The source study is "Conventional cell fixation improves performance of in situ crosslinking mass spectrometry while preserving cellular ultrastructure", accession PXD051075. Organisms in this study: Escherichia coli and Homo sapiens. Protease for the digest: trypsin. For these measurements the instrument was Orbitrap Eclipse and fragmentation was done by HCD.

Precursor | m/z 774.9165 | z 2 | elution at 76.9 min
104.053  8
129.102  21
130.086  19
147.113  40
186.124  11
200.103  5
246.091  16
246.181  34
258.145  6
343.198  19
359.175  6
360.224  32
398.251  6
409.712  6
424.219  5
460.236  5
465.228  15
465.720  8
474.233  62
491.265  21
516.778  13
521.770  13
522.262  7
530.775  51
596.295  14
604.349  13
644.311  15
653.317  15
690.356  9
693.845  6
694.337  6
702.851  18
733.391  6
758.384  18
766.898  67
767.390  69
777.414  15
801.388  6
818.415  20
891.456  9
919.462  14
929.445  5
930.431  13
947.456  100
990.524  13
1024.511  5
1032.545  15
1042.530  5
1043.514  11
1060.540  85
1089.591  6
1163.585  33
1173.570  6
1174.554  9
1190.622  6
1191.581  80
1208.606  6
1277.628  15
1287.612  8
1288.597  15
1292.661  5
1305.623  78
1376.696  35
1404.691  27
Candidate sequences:
#1 SAVTTVVNPK(+56.03)YEGK (confidence 40%)
Neutral mass: 1547.818 Da
Ion assignments: 147.113 -> y1; 777.414 -> y6; 891.456 -> y7; 990.524 -> y8; 1089.591 -> y9; 258.145 -> b3; 460.236 -> b5; 129.102 -> y1-H2O; 130.086 -> y1-NH3; 186.124 -> y2-H2O